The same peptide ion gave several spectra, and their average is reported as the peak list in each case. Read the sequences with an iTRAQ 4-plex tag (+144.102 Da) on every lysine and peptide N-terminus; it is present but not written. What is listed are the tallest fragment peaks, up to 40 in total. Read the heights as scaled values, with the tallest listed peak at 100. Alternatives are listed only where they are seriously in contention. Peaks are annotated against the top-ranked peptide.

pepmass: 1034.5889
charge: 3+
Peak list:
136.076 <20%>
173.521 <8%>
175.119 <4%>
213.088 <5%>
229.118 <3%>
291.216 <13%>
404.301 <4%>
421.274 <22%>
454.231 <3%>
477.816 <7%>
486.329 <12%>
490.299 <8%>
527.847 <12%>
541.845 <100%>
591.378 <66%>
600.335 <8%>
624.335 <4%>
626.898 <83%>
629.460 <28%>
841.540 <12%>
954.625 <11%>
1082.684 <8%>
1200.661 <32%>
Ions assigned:
y1 +R: 175.119
y4 +LTT: 490.299
y10^2: 600.335
b3 +KLV: 629.460
b5 +PD: 841.540
b5^2: 421.274
b6 +I: 954.625
b6^2: 477.816
b7 +Q: 1082.684
b7^2: 541.845
b8^2 +V: 591.378
b9^2 +A: 626.898
internal-PD: 213.088
internal-DI: 229.118
internal-PDIQ: 454.231
internal-PDIQVA: 624.335
Rank 1: KLVPDIQVALFSATMPQEILELTTR, high
Calculated monoisotopic mass: 3100.7450 Da
Matched intensity: 79%

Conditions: The biological material was derived from Plasmodium falciparum. The technique used to fragment the peptides was HCD.